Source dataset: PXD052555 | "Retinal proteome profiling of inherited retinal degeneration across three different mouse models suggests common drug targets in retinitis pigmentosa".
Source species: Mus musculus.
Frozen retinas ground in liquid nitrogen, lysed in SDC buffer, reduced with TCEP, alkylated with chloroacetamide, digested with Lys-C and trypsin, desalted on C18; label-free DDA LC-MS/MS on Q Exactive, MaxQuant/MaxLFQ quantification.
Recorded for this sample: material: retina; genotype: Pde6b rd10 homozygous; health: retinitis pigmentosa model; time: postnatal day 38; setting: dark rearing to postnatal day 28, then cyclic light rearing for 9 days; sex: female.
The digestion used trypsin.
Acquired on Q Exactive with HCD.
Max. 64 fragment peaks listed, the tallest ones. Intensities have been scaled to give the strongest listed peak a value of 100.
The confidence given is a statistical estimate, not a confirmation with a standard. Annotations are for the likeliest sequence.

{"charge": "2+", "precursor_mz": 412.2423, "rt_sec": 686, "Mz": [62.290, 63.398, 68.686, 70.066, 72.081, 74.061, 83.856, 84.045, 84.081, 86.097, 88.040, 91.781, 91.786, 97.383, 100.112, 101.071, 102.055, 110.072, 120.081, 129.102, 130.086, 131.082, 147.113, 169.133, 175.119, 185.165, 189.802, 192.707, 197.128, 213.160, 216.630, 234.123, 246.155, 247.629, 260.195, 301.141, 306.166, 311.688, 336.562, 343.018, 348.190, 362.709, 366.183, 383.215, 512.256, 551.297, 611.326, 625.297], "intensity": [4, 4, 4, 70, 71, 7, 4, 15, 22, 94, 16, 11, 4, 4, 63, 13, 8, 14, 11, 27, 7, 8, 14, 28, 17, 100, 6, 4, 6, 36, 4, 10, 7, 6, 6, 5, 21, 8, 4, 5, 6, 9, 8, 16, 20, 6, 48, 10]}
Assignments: 175.12 [y1+], 246.16 [y2+], 383.22 [y3+], 512.26 [y4+], 611.33 [y5+], 306.17 [y5++], 362.71 [y6++], 213.16 [b2+], 247.63 [y4-H2O++], 185.17 [a2+], 72.08 [imm(V)], 84.05 [imm(E-H2O)], 86.10 [imm(L/I)], 102.06 [imm(E)], 110.07 [imm(H)]
Candidate sequences: {"VIVEHAR": "very high, 99%"}
Elemental formula: C36H62N12O10
Monoisotopic mass: 822.4712 Da
Precursor error: -1.4 ppm
Matched intensity: 54%
Cleavages seen: 6 of 6
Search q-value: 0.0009
Measured neutral mass: 822.470 Da
Order taken from the database: none